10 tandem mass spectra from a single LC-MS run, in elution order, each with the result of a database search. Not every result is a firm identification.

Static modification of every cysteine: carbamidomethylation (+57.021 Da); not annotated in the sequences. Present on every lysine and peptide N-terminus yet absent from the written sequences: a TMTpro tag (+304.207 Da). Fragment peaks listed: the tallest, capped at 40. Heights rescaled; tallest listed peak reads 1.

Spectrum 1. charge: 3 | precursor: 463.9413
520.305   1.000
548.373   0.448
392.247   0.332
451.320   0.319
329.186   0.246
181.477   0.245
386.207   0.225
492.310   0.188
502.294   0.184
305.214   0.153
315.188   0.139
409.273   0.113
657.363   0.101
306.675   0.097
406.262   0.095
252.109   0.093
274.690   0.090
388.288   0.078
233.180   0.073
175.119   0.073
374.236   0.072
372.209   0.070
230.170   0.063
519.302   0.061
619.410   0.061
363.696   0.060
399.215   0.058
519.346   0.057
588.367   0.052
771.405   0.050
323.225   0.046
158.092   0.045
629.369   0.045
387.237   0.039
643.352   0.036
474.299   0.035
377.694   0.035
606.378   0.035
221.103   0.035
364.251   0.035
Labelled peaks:
451.32: y1 +K
548.37: y2 +P
274.69: y2++
619.41: y3 +A
392.25: b1 +S
520.31: b2 +Q
657.36: b3 +H
329.19: b3++
771.41: b4 +N
386.21: b4++
502.29: b2-H2O
377.69: b4-NH3++
364.25: a1
492.31: a2
629.37: a3
252.11: internal HN
305.21: tag ion
Possible peptides:
- SQHNAPK [99%]
Modifications: only the fixed ones | Protein match: 7-dehydrocholesterol reductase (Dhcr7, O88455) | Measured neutral mass: 1388.802 Da

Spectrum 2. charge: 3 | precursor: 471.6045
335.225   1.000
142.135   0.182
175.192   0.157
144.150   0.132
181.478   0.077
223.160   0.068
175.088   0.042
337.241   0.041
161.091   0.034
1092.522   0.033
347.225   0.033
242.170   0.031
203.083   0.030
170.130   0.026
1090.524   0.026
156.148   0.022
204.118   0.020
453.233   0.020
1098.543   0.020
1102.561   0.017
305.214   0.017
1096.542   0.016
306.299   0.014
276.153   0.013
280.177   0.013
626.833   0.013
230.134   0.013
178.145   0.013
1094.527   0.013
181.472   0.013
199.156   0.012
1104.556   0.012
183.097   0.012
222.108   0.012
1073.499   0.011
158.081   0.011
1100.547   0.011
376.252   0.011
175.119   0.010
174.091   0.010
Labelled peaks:
376.25: b1 +A
453.23: b5++
305.21: tag ion
Possible peptides:
- ADREEGK [80%]
Measured neutral mass: 1411.792 Da

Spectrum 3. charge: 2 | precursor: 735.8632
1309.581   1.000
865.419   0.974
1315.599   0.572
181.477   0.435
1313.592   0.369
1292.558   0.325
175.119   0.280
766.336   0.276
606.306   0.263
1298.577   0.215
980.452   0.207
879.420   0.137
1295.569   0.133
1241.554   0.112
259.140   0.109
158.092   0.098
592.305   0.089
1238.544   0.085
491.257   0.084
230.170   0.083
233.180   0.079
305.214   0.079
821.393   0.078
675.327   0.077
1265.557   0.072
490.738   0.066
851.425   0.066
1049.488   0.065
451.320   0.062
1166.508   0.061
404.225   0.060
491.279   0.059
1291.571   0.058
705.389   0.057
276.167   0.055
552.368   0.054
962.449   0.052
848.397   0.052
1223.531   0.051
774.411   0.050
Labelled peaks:
175.12: y1 +R
276.17: y2 +T
404.23: y3 +Q
491.26: y4 +S
592.31: y5 +T
705.39: y6 +L
865.42: y7 +C
491.28: b2 +GE
606.31: b3 +D
766.34: b4 +C
879.42: b5 +L
158.09: y1-NH3
259.14: y2-NH3
848.40: y7-NH3
962.45: b6-H2O
1049.49: b7-H2O
851.43: a5
305.21: tag ion
Possible peptides:
- GEDCLTSQTR [99%]
Modifications: only the fixed ones | Protein match: DnaJ homolog subfamily C member 10 (Dnajc10, Q9DC23) | Measured neutral mass: 1469.712 Da

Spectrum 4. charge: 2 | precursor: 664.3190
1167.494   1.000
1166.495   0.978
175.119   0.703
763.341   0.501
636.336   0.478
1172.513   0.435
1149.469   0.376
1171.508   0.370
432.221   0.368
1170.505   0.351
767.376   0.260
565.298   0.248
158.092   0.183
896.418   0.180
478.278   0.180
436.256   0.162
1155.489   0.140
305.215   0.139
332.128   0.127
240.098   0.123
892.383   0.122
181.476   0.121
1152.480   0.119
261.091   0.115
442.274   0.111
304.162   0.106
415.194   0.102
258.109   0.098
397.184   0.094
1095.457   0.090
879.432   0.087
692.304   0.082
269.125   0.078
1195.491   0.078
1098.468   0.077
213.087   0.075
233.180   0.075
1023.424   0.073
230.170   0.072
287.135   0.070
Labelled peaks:
175.12: y1 +R
304.16: y2 +E
432.22: y3 +Q
692.30: y5 +ME
763.34: y6 +A
892.38: y7 +E
436.26: b1 +M
565.30: b2 +E
636.34: b3 +A
767.38: b4 +M
896.42: b5 +E
158.09: y1-NH3
287.14: y2-NH3
415.19: y3-NH3
332.13: internal EAM
305.22: tag ion
Possible peptides:
- MEAMEQER [99%]
Modifications: only the fixed ones | Protein match: Rabphilin-3A (Rph3a, P47708) | Measured neutral mass: 1326.623 Da

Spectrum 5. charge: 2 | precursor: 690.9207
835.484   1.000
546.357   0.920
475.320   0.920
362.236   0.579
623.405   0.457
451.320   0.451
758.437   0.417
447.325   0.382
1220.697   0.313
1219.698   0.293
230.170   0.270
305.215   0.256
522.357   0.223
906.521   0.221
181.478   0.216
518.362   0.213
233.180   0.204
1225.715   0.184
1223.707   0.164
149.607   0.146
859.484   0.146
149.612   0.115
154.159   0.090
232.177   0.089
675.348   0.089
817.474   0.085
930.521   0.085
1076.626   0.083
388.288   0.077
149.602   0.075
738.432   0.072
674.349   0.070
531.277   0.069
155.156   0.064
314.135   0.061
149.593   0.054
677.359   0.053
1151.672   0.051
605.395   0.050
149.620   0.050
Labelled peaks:
451.32: y1 +K
522.36: y2 +A
623.41: y3 +T
738.43: y4 +D
835.48: y5 +P
906.52: y6 +A
362.24: b1 +G
475.32: b2 +L
546.36: b3 +A
758.44: b5 +PD
859.48: b6 +T
930.52: b7 +A
605.40: y3-H2O
817.47: y5-H2O
447.33: a2
518.36: a3
314.14: internal PDT
305.22: tag ion
Possible peptides:
- GLAPDTAK [99%]
Modifications: only the fixed ones | Protein match: SAM and SH3 domain-containing protein 1 (Sash1, P59808) | Measured neutral mass: 1379.827 Da

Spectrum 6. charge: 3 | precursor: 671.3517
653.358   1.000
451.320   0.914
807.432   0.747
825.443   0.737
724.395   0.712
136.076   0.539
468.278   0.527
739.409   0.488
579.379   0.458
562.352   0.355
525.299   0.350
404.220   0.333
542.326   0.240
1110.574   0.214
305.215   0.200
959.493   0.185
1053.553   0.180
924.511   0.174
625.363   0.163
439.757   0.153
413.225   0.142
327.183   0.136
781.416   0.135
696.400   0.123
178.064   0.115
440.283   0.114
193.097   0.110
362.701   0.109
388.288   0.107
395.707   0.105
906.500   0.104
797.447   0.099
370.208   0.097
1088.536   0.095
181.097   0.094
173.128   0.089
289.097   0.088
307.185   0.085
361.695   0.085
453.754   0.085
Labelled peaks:
451.32: y1 +K
579.38: y2 +Q
739.41: y3 +C
370.21: y3++
959.49: y5 +GY
1088.54: y6 +E
468.28: b1 +Y
525.30: b2 +G
653.36: b3 +Q
724.40: b4 +A
825.44: b5 +T
924.51: b6 +V
1053.55: b7 +E
1110.57: b8 +G
562.35: y2-NH3
361.70: y3-NH3++
807.43: b5-H2O
906.50: b6-H2O
440.28: a1
625.36: a3
696.40: a4
797.45: a5
289.10: internal CQ
136.08: imm Y
305.22: tag ion
Possible peptides:
- YGQATVEGYCQK [99%]
Modifications: only the fixed ones | Protein match: Phosphoacetylglucosamine mutase (Pgm3, Q9CYR6) | Measured neutral mass: 2011.033 Da

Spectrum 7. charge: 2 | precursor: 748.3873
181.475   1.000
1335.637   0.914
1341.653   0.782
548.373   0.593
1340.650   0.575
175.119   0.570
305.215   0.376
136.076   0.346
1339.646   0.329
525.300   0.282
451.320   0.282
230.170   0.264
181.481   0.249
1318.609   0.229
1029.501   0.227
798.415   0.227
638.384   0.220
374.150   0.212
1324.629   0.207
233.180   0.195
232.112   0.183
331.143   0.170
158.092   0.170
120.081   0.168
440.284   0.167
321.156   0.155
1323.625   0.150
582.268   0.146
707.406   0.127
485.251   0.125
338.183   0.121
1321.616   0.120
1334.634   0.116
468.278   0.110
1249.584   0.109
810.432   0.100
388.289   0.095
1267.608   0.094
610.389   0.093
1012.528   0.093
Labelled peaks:
175.12: y1 +R
338.18: y2 +Y
485.25: y3 +F
468.28: b1 +Y
525.30: b2 +G
638.38: b3 +I
798.42: b4 +C
158.09: y1-NH3
321.16: y2-NH3
582.27: y4-NH3
440.28: a1
610.39: a3
331.14: internal GIC
374.15: internal CVN
120.08: imm F
136.08: imm Y
305.22: tag ion
Possible peptides:
- YGICVNFYR [99%]
Modifications: only the fixed ones | Measured neutral mass: 1494.760 Da

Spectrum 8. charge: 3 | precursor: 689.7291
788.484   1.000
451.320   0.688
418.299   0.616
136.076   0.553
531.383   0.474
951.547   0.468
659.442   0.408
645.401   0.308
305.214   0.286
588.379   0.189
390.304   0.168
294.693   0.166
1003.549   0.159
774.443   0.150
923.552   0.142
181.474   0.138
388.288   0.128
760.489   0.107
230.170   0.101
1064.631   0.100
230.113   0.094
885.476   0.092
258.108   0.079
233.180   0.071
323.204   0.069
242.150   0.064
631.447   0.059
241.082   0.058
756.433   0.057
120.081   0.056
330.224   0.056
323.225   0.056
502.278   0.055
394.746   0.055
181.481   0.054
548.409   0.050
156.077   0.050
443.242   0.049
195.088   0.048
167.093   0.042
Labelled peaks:
451.32: y1 +K
588.38: y2 +H
294.69: y2++
645.40: y3 +G
323.20: y3++
774.44: y4 +E
1003.55: y6 +TQ
502.28: y6++
418.30: b1 +I
531.38: b2 +L
659.44: b3 +Q
788.48: b4 +E
951.55: b5 +Y
1064.63: b6 +I
756.43: y4-H2O
885.48: y5-NH3
443.24: y5-NH3++
390.30: a1
631.45: a3
760.49: a4
923.55: a5
167.09: internal GH-CO
195.09: internal GH
230.11: internal TQ
242.15: internal LQ
258.11: internal QE
136.08: imm Y
305.21: tag ion
Possible peptides:
- ILQEYITQEGHK [99%]
Modifications: only the fixed ones | Measured neutral mass: 2066.165 Da

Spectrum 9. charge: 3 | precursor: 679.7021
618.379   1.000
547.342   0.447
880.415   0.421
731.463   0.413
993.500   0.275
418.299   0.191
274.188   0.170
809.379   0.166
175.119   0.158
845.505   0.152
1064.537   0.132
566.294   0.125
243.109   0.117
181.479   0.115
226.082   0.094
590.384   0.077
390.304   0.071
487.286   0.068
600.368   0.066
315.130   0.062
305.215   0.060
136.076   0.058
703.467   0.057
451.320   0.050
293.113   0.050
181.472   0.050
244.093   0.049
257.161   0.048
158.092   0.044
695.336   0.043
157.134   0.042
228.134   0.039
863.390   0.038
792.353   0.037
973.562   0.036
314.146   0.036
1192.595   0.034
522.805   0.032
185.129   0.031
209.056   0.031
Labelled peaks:
175.12: y1 +R
274.19: y2 +V
566.29: y4 +YE
695.34: y5 +E
809.38: y6 +N
880.42: y7 +A
993.50: y8 +I
1064.54: y9 +A
1192.60: y10 +Q
418.30: b1 +I
547.34: b2 +E
618.38: b3 +A
731.46: b4 +I
845.51: b5 +N
973.56: b6 +Q
158.09: y1-NH3
257.16: y2-NH3
792.35: y6-NH3
863.39: y7-NH3
600.37: b3-H2O
390.30: a1
590.38: a3
703.47: a4
157.13: internal AI-CO
185.13: internal AI
226.08: internal NE-H2O
228.13: internal IN
243.11: internal NQ
244.09: internal NE
293.11: internal EY
314.15: internal NQA
315.13: internal ANE
136.08: imm Y
305.22: tag ion
Possible peptides:
- IEAINQAIANEYEVR [99%]
Modifications: only the fixed ones | Measured neutral mass: 2036.084 Da

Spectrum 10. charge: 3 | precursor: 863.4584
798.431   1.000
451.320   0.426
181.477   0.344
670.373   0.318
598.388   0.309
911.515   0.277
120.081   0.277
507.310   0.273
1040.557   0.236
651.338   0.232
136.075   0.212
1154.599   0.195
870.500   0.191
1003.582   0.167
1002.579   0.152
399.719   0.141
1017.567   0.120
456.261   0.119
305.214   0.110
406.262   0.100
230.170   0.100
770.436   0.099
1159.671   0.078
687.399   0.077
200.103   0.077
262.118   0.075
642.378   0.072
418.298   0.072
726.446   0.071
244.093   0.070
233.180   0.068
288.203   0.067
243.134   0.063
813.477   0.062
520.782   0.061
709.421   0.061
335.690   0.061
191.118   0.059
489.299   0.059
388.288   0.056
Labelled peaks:
451.32: y1 +K
598.39: y2 +F
726.45: y3 +Q
813.48: y4 +S
870.50: y5 +G
1017.57: y6 +F
406.26: b1 +T
507.31: b2 +T
670.37: b3 +Y
798.43: b4 +Q
911.52: b5 +I
1040.56: b6 +E
1154.60: b7 +N
709.42: y3-NH3
489.30: b2-H2O
642.38: a3
770.44: a4
200.10: internal AQ
243.13: internal IE
244.09: internal EN
262.12: internal NF
120.08: imm F
136.08: imm Y
305.21: tag ion
Possible peptides:
- TTYQIENFAQAFGSQFK [99%]
Modifications: only the fixed ones | Measured neutral mass: 2587.353 Da

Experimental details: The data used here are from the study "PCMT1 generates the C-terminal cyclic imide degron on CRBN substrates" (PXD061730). Organisms in this study: Homo sapiens and Mus musculus. Urea lysis, reduction and alkylation, methanol-chloroform precipitation, Lys-C/trypsin digestion, TMTpro 16-plex labelling, high-pH reverse-phase fractionation into 20 pooled fractions, LC-MS/MS on an Orbitrap Eclipse. Sample conditions: run type: fraction series; material: hippocampus; tmt channels: wild type and Crbn knockout mice (4 each); fraction: 7. For digestion, trypsin was used. Tandem mass spectra were obtained on Orbitrap Eclipse by means of HCD fragmentation.